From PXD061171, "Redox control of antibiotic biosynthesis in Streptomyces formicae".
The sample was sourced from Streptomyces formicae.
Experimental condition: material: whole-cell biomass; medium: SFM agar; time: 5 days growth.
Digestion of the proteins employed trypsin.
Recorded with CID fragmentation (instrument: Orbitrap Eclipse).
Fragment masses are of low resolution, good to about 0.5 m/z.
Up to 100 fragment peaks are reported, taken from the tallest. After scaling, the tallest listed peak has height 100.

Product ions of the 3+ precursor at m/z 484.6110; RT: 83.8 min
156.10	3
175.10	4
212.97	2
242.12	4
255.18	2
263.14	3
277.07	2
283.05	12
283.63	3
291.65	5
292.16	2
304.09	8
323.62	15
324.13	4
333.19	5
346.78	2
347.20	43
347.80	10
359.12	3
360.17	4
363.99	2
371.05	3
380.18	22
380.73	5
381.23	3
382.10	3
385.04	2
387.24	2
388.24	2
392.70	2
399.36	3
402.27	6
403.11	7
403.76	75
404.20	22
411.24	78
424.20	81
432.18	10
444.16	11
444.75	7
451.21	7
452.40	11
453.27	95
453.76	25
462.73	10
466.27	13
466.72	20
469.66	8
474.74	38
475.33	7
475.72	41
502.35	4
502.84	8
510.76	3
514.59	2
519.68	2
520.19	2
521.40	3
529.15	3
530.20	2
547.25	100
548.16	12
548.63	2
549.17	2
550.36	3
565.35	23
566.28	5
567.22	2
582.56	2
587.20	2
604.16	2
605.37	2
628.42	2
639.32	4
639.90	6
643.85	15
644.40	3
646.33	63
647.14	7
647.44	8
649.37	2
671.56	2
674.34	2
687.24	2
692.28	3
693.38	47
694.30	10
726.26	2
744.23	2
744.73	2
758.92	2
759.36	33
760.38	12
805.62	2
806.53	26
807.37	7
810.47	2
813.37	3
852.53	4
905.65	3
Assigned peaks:
* 547.25 = y4
* 453.27 = b5^2
* 424.20 = a1
* 403.76 = b4^2
* 646.33 = y5
* 693.38 = b3
* 347.20 = b3^2
* 759.36 = y6
* 806.53 = b4
* 565.35 = b2
* 380.18 = y6^2
* 323.62 = y5^2
* 548.16 = y4 isotope
* 760.38 = y6 isotope
* 452.40 = b1
* 432.18 = y3
* 694.30 = b3 isotope
* 304.09 = y2
* 647.14 = y5 isotope
* 807.37 = b4 isotope
* 566.28 = b2 isotope
* 175.10 = y1
* 905.65 = b5
First choice: [TMTpro]-FLQLVDQER
Estimated probability: 0.99
Calculated mass: 1450.8105 Da; Precursor error: +0.5 ppm; Intensity explained: 59%; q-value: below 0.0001; Source protein: methylmalonate-semialdehyde dehydrogenase (CoA acylating) (KY5_7614, A0A291QM61); Residues: 73-81; Measured neutral mass: 1450.811 Da; Order not shown by the fragments: none